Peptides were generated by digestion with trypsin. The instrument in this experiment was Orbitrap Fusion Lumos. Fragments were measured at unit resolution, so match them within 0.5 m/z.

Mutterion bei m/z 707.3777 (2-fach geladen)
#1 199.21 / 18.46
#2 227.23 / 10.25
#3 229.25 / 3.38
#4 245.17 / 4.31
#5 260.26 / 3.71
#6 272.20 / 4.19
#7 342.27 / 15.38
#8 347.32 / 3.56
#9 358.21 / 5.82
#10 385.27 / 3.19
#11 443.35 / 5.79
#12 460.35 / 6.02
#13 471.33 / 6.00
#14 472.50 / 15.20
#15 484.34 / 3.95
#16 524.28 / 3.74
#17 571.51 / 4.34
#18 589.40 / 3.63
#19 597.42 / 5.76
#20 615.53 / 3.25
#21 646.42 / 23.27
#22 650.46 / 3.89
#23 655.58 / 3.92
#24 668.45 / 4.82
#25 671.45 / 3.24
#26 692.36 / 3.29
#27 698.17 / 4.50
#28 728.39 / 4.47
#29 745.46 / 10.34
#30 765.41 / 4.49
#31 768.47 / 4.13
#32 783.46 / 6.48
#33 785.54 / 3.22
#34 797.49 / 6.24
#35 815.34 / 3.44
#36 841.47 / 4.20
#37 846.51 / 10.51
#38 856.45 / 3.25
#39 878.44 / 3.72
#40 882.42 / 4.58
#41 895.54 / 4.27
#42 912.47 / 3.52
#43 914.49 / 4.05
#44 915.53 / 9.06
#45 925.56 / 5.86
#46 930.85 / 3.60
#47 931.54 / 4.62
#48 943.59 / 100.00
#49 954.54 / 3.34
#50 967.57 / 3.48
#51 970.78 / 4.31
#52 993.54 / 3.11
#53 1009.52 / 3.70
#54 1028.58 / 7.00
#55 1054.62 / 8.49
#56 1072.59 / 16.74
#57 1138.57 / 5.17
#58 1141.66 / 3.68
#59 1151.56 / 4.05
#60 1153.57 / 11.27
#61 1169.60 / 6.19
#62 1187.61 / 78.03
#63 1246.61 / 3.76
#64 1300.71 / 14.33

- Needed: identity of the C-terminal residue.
  Lysine, K.

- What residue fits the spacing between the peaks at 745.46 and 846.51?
  The gap equals 101.05 and corresponds to threonine (T), which has a residue mass of 101.05.

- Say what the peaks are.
  347.32 y3; 460.35 y4; 589.40 y5; 646.42 y6; 745.46 y7; 846.51 y8; 943.59 y9; 472.50 y9++; 1072.59 y10; 1187.61 y11; 1300.71 y12; 227.23 b2; 342.27 b3; 471.33 b4; 768.47 b7; 954.54 b9; 1138.57 b11; 728.39 y7-NH3; 925.56 y9-H2O; 1054.62 y10-H2O; 1169.60 y11-H2O; 199.21 a2; 797.49 a8

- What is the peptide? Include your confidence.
  ILDEPTVGEIAEK
How sure: confident, 99%

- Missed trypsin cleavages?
  No, none.

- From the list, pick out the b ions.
  b2, b3, b4, b7, b9 and b11.

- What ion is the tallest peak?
  The signal at m/z 943.59 corresponds to y9, namely the last 9 residues (PTVGEIAEK), charge 1+.